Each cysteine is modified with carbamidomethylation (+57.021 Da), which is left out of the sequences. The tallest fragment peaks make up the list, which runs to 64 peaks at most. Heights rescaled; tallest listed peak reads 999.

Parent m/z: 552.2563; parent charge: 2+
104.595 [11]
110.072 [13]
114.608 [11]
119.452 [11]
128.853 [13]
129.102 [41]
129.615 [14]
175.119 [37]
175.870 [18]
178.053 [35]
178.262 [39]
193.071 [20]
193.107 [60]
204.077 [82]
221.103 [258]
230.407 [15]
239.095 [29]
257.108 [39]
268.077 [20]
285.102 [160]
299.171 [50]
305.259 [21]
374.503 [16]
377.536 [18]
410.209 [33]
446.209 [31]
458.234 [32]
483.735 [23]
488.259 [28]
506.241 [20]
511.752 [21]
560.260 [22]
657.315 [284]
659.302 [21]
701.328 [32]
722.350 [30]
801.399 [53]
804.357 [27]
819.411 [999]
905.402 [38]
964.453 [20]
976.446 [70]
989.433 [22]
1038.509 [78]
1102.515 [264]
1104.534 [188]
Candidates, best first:
#1 M[+15.9949]HPSFANAGR (90%)
Modified residues: oxidation on M1 | Theoretical neutral mass: 1102.4978 Da | Precursor mass error: +0.2 ppm | Explained intensity: 48% | Backbone bonds with an ion: 3 of 9 | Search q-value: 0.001
Peak assignments: 110.072 [immonium H], 175.119 [y(1)], 221.103 [b(2)-CH4SO], 257.108 [a(2)], 285.102 [b(2)], 410.209 [y(8)++], 488.259 [y(5)], 801.399 [y(8)-H2O], 819.411 [y(8)]

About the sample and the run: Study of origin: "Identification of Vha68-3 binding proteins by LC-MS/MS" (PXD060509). This sample is of Drosophila melanogaster origin. Conditions of this sample: strain: S2 cell line; material: cells; extract: anti-HA immunoprecipitate, in-gel digest. Proteins were subjected to digestion with trypsin. Instrument = Orbitrap Fusion Lumos. The software merged each recognised isotope cluster into one peak at charge 1.